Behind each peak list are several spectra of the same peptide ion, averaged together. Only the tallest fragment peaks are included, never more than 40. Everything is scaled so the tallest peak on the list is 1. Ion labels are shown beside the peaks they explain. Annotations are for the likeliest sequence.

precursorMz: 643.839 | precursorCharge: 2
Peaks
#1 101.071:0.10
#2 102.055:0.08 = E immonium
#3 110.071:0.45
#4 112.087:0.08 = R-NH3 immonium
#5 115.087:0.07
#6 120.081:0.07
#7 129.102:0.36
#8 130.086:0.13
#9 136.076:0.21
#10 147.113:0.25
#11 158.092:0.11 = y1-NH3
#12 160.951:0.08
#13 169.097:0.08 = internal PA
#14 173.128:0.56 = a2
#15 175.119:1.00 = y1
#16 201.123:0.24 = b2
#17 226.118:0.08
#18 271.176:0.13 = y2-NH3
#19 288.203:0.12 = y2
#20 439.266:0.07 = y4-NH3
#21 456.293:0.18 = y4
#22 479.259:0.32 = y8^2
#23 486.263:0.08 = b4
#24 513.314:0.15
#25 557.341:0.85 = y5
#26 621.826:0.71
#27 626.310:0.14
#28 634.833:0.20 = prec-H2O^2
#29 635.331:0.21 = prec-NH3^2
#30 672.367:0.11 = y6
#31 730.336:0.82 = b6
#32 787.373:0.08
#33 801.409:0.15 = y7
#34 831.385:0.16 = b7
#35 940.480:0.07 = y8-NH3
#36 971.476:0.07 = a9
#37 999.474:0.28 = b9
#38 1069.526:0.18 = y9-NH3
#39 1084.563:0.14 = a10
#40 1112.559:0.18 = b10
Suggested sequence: TVEREDTPAIR, near certain, 99%
Modifications: none
Elemental formula: C53H91N17O20
Calculated monoisotopic mass: 1285.6626 Da

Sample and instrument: Sample origin: Escherichia coli. Acquired with HCD fragmentation.